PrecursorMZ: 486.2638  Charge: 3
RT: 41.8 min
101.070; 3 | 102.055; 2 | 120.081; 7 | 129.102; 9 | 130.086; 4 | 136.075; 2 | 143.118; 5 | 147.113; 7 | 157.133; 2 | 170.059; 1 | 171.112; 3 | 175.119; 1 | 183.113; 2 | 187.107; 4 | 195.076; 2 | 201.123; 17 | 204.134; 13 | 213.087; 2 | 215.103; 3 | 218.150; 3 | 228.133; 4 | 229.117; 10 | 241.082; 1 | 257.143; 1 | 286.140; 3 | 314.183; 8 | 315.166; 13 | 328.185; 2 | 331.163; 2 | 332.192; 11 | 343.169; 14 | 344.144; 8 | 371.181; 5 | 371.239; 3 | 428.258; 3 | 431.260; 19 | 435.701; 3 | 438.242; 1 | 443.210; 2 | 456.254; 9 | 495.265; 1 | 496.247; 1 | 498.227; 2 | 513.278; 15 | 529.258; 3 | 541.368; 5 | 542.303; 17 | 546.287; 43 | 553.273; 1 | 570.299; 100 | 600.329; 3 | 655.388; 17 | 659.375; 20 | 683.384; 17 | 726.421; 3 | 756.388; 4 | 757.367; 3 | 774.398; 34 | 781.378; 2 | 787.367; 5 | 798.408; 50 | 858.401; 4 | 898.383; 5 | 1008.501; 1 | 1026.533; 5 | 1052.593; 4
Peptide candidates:
* RGELGGLDLDVQGK	99%
PTMs: none
Chemical formula: C61H105N19O22
Theoretical neutral mass: 1455.7682 Da
Precursor error: +1.0 ppm
Backbone bonds with an ion: 11 of 13
Protein: glucan endo-1,3-beta-D-glucosidase (SMACR_03868, A0A8S8ZQ42)
Position in protein: 415-428
Measured neutral mass: 1455.770 Da
Fragment matches:
147.11: y1 +K
204.13: y2 +G
332.19: y3 +Q
431.26: y4 +V
546.29: y5 +D
659.38: y6 +L
774.40: y7 +D
343.17: b3 +RGE
456.25: b4 +L
513.28: b5 +G
257.14: b5++
570.30: b6 +G
683.38: b7 +L
798.41: b8 +D
129.10: y1-H2O
130.09: y1-NH3
187.11: y2-NH3
314.18: y3-H2O
315.17: y3-NH3
529.26: y5-NH3
756.39: y7-H2O
757.37: y7-NH3
438.24: b4-H2O
495.27: b5-H2O
496.25: b5-NH3
553.27: b6-NH3
781.38: b8-NH3
1008.50: b10-H2O
428.26: a4
542.30: a6
655.39: a7
143.12: int(LG-CO)
171.11: int(LG)
201.12: int(LD-CO)
215.10: int(DV)
228.13: int(VQ)
229.12: int(LD)
286.14: int(GLD)
328.19: int(LDV)
344.14: int(DLD)
443.21: int(DLDV)
101.07: imm(Q)
102.06: imm(E)

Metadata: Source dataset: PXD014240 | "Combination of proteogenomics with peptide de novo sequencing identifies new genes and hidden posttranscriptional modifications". This one is from Sordaria macrospora. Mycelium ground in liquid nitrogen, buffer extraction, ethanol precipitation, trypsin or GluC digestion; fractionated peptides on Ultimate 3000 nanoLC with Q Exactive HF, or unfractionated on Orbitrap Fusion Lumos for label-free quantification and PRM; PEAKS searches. Protein cleavage by trypsin.